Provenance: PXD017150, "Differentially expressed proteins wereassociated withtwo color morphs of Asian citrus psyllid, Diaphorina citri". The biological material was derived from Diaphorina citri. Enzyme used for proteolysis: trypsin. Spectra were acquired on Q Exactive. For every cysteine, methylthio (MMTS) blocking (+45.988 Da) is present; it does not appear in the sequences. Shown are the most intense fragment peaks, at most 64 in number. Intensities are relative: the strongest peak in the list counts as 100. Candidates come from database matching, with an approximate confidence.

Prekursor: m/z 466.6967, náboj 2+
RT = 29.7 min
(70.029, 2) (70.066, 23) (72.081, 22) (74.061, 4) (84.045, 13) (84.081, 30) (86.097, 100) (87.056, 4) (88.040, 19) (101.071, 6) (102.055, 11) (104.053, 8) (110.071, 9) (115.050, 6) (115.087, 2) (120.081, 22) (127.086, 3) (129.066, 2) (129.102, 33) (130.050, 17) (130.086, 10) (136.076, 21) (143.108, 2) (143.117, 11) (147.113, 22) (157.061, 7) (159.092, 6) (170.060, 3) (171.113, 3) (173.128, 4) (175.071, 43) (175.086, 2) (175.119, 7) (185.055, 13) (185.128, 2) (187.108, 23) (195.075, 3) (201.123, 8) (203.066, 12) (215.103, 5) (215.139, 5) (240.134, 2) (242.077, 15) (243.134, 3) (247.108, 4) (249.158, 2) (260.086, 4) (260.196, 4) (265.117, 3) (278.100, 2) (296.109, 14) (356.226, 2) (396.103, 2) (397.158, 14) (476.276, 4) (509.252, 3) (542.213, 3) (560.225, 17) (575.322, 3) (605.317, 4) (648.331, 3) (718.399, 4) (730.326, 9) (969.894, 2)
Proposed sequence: DSGLYTCK (confidence 0.99)
PTMs: only the fixed ones
Calculated monoisotopic mass: 931.3779 Da
Mass error: +1.0 ppm
Matched intensity: 61%
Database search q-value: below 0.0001
From protein: LOW QUALITY PROTEIN: titin (LOC103524768, A0A3Q0IN52)
Measured neutral mass: 931.379 Da
Order not fixed by the main ion series: D1-S2
Explained peaks: 86.097 immonium L/I | 175.071 a2 | 129.102 y1-H2O | 84.081 immonium K-NH3 | 147.113 y1 | 136.076 immonium Y | 88.040 a1 | 560.225 y4 | 242.077 b3-H2O | 397.158 y3 | 296.109 y2 | 185.055 b2-H2O | 203.066 b2 | 143.117 int. GL-CO | 130.086 y1-NH3 | 730.326 y6 | 247.108 int. YT-H2O | 260.086 b3 | 74.061 immonium T | 171.113 int. GL | 542.213 y4-H2O | 265.117 int. YT | 278.100 y2-H2O